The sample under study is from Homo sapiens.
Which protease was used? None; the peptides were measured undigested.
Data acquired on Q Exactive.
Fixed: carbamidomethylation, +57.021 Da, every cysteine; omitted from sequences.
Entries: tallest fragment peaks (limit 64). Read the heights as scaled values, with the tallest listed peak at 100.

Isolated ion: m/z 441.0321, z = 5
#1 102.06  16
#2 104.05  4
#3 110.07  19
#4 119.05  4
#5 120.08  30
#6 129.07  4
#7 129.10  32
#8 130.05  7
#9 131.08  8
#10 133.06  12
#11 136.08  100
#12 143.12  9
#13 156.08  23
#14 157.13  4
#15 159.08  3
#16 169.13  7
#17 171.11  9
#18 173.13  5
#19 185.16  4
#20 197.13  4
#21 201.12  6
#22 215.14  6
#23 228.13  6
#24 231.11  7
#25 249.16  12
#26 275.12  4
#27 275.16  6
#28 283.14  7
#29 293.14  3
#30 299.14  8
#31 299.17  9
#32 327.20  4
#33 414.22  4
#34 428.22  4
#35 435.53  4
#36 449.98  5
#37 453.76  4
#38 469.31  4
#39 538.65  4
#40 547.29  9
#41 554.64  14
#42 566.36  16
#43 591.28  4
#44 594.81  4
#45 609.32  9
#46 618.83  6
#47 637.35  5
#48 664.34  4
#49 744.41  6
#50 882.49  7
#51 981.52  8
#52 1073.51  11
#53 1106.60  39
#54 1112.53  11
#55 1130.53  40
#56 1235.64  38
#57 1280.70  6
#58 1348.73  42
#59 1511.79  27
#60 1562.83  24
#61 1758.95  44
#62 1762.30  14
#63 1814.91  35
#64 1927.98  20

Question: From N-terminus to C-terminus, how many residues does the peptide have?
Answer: Residue count: 19.

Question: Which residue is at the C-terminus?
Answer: H (histidine).

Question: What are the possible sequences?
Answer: VAVGAEYYLESLNKDKKHH (almost certain)

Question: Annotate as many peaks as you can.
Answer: 102.06: Imm-E; 110.07: Imm-H; 136.08: Imm-Y; 143.12: a2; 156.08: y1; 171.11: b2; 228.13: AVG internal; 275.12: y2-H2O; 275.16: y4++; 293.14: y2; 299.17: AVGA internal; 327.20: b4; 609.32: y10-H2O++; 1106.60: y9; 1235.64: y10; 1348.73: y11; 1511.79: y12

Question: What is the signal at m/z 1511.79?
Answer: m/z 1511.79 is y12: the last 12 residues (YLESLNKDKKHH), charge 1+.

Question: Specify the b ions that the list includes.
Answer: b2 and b4.

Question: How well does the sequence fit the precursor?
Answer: Calculated m/z 441.0328 implies an error of -1.6 ppm.